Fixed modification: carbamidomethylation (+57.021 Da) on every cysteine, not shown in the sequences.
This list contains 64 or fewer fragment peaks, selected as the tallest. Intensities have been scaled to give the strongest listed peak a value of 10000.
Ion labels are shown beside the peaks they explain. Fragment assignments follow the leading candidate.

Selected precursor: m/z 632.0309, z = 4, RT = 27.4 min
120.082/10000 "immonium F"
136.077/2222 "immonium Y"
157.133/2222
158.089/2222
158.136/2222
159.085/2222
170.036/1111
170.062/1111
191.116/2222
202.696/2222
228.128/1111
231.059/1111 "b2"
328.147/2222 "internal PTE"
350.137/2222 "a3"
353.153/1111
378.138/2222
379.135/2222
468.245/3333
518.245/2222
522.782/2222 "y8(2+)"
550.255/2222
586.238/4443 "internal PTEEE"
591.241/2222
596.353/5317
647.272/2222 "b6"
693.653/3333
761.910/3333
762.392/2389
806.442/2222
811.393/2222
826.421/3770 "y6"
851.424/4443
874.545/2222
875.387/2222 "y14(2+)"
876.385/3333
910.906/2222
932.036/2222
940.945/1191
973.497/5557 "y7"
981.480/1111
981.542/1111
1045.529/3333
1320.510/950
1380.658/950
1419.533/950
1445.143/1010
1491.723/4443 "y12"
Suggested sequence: DDFAPTEEEFNADAFLYTHHR [highly likely]
Modifications: none
Elemental formula: C113H153N29O38
Theoretical neutral mass: 2524.0931 Da
Mass error: +0.5 ppm
Bond coverage: 7 of 20
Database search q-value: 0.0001
Precursor neutral mass: 2524.094 Da

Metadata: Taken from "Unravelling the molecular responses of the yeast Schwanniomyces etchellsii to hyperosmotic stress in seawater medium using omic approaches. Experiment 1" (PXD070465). Sample conditions: organism: Schwanniomyces etchellsii; strain: CECT 11406; material: yeast cells. Digestion was done with trypsin. Instrument = TripleTOF 6600+.